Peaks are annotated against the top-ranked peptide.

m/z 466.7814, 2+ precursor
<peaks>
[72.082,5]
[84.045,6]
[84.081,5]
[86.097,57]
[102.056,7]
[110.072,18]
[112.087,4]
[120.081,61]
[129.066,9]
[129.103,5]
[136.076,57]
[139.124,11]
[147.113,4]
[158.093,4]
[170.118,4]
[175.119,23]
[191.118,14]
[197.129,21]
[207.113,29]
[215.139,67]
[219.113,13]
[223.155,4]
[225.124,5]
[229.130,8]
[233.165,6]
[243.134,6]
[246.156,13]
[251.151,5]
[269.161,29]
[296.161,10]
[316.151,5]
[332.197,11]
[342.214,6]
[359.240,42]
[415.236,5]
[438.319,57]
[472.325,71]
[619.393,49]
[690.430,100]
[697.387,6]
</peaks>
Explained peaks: 84.045 is immonium E-H2O; 86.097 is immonium L/I; 102.056 is a1; 112.087 is immonium R-NH3; 120.081 is immonium F; 158.093 is y1-NH3; 175.119 is y1; 191.118 is int. AF-CO; 215.139 is a2; 219.113 is int. AF; 225.124 is b2-H2O; 229.130 is y2-NH3; 243.134 is b2; 246.156 is y2; 296.161 is b3-H2O; 332.197 is int. IAF; 342.214 is y3-NH3; 359.240 is y3; 472.325 is y4; 619.393 is y5; 690.430 is y6
Best hit: EIAFLLAR (99%)
PTMs: none; Theoretical neutral mass: 931.5491 Da; Error: -0.9 ppm; Backbone bonds with an ion: 6 of 7; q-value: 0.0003; Protein match: Phosphotransferase (FUT82_16225, A0A0B7GZH8); Protein positions: 191-198

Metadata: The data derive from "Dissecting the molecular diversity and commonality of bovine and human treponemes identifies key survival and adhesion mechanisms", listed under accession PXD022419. Digest: trypsin. Acquisition instrument: Q Exactive.